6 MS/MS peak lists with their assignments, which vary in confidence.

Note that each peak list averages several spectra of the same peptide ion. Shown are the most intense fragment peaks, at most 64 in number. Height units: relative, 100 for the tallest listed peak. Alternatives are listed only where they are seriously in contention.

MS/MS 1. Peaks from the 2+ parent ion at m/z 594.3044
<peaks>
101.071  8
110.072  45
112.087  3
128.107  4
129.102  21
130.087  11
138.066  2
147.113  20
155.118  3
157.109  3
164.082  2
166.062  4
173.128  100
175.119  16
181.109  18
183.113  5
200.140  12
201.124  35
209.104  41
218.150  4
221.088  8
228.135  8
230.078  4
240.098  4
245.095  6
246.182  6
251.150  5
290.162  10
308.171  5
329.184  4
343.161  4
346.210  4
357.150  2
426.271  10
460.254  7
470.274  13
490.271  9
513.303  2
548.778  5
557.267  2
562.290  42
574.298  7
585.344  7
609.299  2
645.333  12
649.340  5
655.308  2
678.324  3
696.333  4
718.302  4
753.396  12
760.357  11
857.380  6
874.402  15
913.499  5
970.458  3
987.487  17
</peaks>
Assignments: 173.128: a2, 201.124: b2, 129.102: y1-H2O, 147.113: y1, 987.487: y9, 874.402: y8, 645.333: y6, 200.140: y2-H2O, 130.087: y1-NH3, 760.357: y7, 101.071: immonium Q, 228.135: internal-LN, 460.254: y4, 574.298: y5, 857.380: y8-NH3, 183.113: b2-H2O, 329.184: y3-NH3, 343.161: internal-LND, 346.210: y3, 230.078: internal-ND, 218.150: y2, 970.458: b9, 557.267: y5-NH3, 357.150: internal-NNQ
Leading candidate: TVLNDANNQAK
Match probability: 99%

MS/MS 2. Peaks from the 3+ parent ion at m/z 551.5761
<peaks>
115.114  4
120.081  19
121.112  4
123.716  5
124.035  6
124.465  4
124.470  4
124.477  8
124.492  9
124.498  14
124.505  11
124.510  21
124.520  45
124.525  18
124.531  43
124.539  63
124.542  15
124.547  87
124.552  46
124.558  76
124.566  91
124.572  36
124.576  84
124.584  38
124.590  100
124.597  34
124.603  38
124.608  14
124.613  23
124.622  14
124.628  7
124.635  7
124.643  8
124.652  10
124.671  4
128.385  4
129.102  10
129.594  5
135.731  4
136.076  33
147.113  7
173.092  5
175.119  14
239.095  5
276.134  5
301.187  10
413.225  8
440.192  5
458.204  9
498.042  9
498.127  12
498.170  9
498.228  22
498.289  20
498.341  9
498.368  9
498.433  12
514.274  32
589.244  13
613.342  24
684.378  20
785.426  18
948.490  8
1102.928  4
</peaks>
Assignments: 136.076: immonium Y, 514.274: y4, 613.342: y5, 684.378: y6, 120.081: immonium F, 785.426: y7, 175.119: y1, 413.225: y3, 948.490: y8
Leading candidate: S[Phospho]SFTAMYTAVTTHR
Match probability: 40%
Could also be: SS[Phospho]FTAMYTAVTTHR, 25%; SSFT[Phospho]AMYTAVTTHR, 20%

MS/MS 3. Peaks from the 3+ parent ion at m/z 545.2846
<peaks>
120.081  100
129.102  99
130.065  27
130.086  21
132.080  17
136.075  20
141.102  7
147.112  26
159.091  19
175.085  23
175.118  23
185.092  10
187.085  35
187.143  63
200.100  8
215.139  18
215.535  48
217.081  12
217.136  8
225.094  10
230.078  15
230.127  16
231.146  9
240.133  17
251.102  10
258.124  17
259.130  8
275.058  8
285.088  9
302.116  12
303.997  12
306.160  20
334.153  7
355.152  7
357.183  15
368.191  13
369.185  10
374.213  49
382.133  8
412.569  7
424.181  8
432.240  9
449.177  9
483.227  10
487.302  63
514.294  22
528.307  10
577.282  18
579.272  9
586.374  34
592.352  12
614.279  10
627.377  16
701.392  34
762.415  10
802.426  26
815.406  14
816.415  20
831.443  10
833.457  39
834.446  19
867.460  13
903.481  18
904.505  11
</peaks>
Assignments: 487.302: y4, 187.143: a2, 374.213: y3, 701.392: y6, 586.374: y5, 802.426: y7, 175.118: y1, 903.481: y8, 215.139: b2, 357.183: y3-NH3, 614.279: b6-H2O
Leading candidate: TLNDSTVTTDVIAQR
Match probability: 99%

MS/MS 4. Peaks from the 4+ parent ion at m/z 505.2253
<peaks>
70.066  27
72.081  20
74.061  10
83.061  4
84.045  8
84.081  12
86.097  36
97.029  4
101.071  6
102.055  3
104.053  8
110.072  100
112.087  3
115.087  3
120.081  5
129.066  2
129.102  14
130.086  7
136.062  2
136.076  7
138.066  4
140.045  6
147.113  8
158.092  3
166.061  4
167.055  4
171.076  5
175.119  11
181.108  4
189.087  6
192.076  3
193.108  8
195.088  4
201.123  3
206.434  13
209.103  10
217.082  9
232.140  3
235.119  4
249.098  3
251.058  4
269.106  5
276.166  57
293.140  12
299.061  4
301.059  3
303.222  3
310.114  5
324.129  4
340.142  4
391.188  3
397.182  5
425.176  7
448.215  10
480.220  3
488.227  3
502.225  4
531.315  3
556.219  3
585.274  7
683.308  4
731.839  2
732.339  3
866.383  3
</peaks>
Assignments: 110.072: immonium H, 276.166: y2, 70.066: immonium P, 293.140: y5 2+, 175.119: y1, 209.103: internal-AH, 74.061: a1, 448.215: y4, 217.082: b2, 104.053: immonium M, 84.045: immonium Q-NH3, 585.274: y5, 425.176: b4, 101.071: immonium Q, 189.087: a2, 397.182: a4, 269.106: internal-HM, 310.114: internal-HGD, 195.088: internal-HG, 181.108: internal-AH-CO, 324.129: internal-DAH, 235.119: internal-PH, 683.308: y12 2+, 502.225: y9 2+, 340.142: internal-AHM, 866.383: y8, 488.227: y13 3+, 158.092: y1-NH3, 556.219: b5, 732.339: y13 2+ iso1, 112.087: immonium R-NH3, 731.839: y13 2+
Leading candidate: TDAHMPPHQHGSHHGDTR
Match probability: 99%

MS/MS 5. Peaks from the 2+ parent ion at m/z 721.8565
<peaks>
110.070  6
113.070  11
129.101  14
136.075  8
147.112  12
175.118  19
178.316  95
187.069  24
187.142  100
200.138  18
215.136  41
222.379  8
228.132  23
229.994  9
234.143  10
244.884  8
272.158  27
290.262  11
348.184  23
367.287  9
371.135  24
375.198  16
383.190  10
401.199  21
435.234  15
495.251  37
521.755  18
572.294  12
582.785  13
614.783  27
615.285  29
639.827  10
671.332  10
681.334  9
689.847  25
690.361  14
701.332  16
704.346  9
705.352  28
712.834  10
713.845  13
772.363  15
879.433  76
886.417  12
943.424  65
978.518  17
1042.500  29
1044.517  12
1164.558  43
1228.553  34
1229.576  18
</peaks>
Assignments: 187.142: a2, 879.433: y8-CH4SO, 943.424: y8, 1164.558: y11-CH4SO, 215.136: b2, 1228.553: y11, 1042.500: y9, 615.285: y11 2+ iso1, 614.783: y11 2+, 272.158: b3, 689.847: parent-CH4SO 2+, 187.069: internal-GE, 401.199: b4, 175.118: y1, 1229.576: y11 iso1, 521.755: y9 2+, 701.332: y5, 435.234: y3, 772.363: y6, 582.785: y11-CH4SO 2+, 886.417: y7, 572.294: y4, 712.834: parent-H2O 2+, 383.190: b4-H2O, 671.332: b7, 110.070: immonium H
Leading candidate: TLGEVGNAEHM[Oxidation]LR
Match probability: 99%

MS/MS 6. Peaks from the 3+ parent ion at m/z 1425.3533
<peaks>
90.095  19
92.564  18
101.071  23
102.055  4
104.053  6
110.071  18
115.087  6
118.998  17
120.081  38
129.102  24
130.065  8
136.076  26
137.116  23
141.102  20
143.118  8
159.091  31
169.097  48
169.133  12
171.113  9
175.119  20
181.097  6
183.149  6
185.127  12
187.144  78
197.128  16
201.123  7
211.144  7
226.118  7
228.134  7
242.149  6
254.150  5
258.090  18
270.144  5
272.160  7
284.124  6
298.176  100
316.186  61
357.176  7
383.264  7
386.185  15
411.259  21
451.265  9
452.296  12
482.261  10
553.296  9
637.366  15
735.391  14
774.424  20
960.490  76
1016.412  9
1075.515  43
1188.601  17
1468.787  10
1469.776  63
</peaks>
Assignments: 298.176: b3-H2O, 187.144: a2, 960.490: y8, 1469.776: y13, 316.186: b3, 169.097: internal-PA, 1075.515: y9, 159.091: immonium W, 136.076: immonium Y, 101.071: immonium Q, 411.259: b4-H2O, 175.119: y1, 774.424: y6, 141.102: internal-PA-CO, 258.090: internal-PC[Carbamidomethyl], 110.071: immonium H, 1188.601: y10, 197.128: b2-H2O, 386.185: internal-PC[Carbamidomethyl]K, 637.366: y5, 735.391: y13 2+, 185.127: internal-AL, 451.265: y3, 357.176: internal-QLD, 201.123: internal-SI, 211.144: internal-IP, 242.149: internal-QL, 183.149: internal-IP-CO, 104.053: immonium M, 102.055: immonium E
Leading candidate: TLTIPC[Carbamidomethyl]KSDPDLCMQLDAWDAETSIPALLN[Deamidated]GEHSVLYR
Match probability: 60%

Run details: This sample is of Escherichia coli origin. Tandem mass spectra were obtained by HCD.